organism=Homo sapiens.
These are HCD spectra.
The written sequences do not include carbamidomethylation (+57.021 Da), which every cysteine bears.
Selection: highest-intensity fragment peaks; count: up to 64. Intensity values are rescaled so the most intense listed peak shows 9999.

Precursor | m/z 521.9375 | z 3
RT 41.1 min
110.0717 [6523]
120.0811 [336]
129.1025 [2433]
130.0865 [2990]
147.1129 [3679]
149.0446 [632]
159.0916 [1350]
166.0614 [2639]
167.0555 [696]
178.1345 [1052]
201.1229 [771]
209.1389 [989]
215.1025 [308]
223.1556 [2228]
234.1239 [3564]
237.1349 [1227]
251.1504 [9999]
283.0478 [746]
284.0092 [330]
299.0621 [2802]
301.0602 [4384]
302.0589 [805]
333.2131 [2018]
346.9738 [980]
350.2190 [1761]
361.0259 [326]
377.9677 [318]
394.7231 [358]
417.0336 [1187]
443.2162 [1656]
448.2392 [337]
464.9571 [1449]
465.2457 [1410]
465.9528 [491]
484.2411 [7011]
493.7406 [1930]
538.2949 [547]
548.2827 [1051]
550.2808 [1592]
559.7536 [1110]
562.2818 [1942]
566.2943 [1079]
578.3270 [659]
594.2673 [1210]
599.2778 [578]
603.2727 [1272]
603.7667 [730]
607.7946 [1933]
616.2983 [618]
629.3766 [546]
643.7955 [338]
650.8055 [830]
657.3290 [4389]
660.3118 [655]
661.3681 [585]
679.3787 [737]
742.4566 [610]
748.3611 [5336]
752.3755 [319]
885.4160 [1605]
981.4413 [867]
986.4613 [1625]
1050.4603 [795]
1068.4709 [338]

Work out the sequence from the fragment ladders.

The precursor m/z of 521.9375 at charge 3+ translates to a neutral mass of 1562.791 Da.

y fragments, read from the C-terminus, starting with one water and one proton (19.018):
y1 147.1129: +128.0951 = K
y3 333.2131: +186.1002 = a gap, perhaps S + V
y4 448.2392: +115.0261 = D
y5 562.2818: +114.0426 = N
y6 748.3611: +186.0793 = W
y7 885.4160: +137.0549 = H
y8 986.4613: +101.0453 = T
Difference between MH+ and the last y ion: 577.34 = a gap (residues unknown)

Series: b; read from: N-terminus; start: a proton (1.007):
b2 251.1504: +250.1431 = a gap, perhaps H + L/I
b3 350.2190: +99.0686 = V
b4 465.2457: +115.0267 = D
b5 578.3270: +113.0813 = L/I
b6 679.3787: +101.0517 = T

From these steps alone: {250.1431}VDLTHWND{186.1002}K. Any L could be I.

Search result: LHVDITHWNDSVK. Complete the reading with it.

The gap of 250.1431 is LH, calculated 250.143.
The gap of 186.1002 is SV, calculated 186.100.
Whole peptide: calculated 1562.784 Da, measured 1562.791.

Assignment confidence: 99%
Matched peaks: Imm-H at 110.0717, y1-H2O+ at 129.1025, y1-NH3+ at 130.0865, y1+ at 147.1129, Imm-W at 159.0916, HV-CO internal at 209.1389, VD internal at 215.1025, a2+ at 223.1556, HV internal at 237.1349, b2+ at 251.1504, y3+ at 333.2131, b3+ at 350.2190, y7++ at 443.2162, y4+ at 448.2392, b4+ at 465.2457, y12+++ at 484.2411, y8++ at 493.7406, y9++ at 550.2808, y5+ at 562.2818, b5+ at 578.3270, y10-NH3++ at 599.2778, y10++ at 607.7946, b10++ at 616.2983, b11-H2O++ at 650.8055, y11++ at 657.3290, b6-H2O+ at 661.3681, b6+ at 679.3787, y6+ at 748.3611, y7+ at 885.4160, y8+ at 986.4613